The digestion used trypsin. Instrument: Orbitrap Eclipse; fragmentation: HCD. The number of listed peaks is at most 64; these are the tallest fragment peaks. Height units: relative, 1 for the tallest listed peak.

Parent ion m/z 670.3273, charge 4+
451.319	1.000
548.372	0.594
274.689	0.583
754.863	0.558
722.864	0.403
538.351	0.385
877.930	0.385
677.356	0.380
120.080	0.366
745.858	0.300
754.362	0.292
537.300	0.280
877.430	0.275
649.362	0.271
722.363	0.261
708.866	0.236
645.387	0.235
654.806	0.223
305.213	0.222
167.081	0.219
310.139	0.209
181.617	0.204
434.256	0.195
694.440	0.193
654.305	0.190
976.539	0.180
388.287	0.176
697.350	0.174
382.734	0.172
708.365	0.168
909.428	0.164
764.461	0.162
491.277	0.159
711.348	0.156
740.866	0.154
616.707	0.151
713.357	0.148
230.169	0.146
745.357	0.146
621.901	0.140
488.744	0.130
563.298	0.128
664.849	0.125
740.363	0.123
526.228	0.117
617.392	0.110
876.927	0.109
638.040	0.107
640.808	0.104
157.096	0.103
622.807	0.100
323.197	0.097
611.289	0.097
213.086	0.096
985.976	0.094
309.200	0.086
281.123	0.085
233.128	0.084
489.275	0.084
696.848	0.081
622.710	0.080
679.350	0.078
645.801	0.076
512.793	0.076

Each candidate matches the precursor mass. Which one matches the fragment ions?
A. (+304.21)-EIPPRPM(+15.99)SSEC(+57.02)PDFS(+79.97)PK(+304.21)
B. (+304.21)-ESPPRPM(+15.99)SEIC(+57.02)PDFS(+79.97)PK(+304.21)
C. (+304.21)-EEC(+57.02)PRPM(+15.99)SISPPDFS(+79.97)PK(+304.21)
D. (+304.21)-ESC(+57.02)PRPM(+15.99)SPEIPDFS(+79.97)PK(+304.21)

C.

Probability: 99%
Peaks accounted for: 451.319 (y1); 548.372 (y2); 274.689 (y2^2+); 120.080 (Imm-F); 754.362 (b10^2+); 537.300 (y7-H3PO4^2+); 654.806 (b8^2+ M+1); 305.213 (tag ion); 310.139 (int PPD); 434.256 (b1); 654.305 (b8^2+); 976.539 (y6-H3PO4); 382.734 (y4-H3PO4^2+); 764.461 (y4-H3PO4); 745.357 (b10-H2O^2+); 488.744 (b5^2+); 563.298 (b2); 617.392 (y3-H3PO4); 309.200 (y3-H3PO4^2+)